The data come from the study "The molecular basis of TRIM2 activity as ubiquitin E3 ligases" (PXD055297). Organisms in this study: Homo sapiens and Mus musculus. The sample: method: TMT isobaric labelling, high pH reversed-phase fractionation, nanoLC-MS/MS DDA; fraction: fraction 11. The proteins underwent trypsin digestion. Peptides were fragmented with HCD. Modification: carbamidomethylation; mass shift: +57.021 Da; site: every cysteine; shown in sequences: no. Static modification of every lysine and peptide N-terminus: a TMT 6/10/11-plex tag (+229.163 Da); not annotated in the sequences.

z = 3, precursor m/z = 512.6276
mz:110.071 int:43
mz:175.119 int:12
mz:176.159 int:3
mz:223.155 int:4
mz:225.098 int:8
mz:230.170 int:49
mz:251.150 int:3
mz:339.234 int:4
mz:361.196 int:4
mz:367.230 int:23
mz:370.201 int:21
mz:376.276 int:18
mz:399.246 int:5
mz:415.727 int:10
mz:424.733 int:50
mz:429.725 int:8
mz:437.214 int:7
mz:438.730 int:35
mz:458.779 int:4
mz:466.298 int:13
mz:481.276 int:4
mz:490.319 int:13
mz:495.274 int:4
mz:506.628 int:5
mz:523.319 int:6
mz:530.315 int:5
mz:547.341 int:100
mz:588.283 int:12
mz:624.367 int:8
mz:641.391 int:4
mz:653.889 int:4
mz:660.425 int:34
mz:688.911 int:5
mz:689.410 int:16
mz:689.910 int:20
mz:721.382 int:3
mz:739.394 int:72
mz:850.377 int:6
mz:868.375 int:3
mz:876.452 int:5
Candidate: HVGTDHLGNK (0.99)
Chemical formula: C61[13C]8H112N18[15N]2O19 | Calculated mass: 1534.8622 Da | Precursor error: -0.8 ppm | Cleavages seen: 9 of 9 | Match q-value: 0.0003 | Protein's organism: Mus musculus | Peptide ends: one end was not made by the enzyme | Order not fixed by the main ion series: none
Assigned peaks: 547.341 = y3 | 739.394 = b5 | 230.170 = cleaved tag | 110.071 = imm H | 438.730 = b6^2 | 660.425 = y4 | 367.230 = b1 | 370.201 = b5^2 | 376.276 = y1 | 490.319 = y2 | 466.298 = b2 | 624.367 = b4 | 429.725 = b6-H2O^2 | 523.319 = b3 | 506.628 = p-H2O^3 | 530.315 = y3-NH3 | 876.452 = b6 | 399.246 = y5^2 | 339.234 = a1 | 495.274 = b7^2 | 223.155 = internal HL-CO | 361.196 = b5-H2O^2 | 251.150 = internal HL | 721.382 = b5-H2O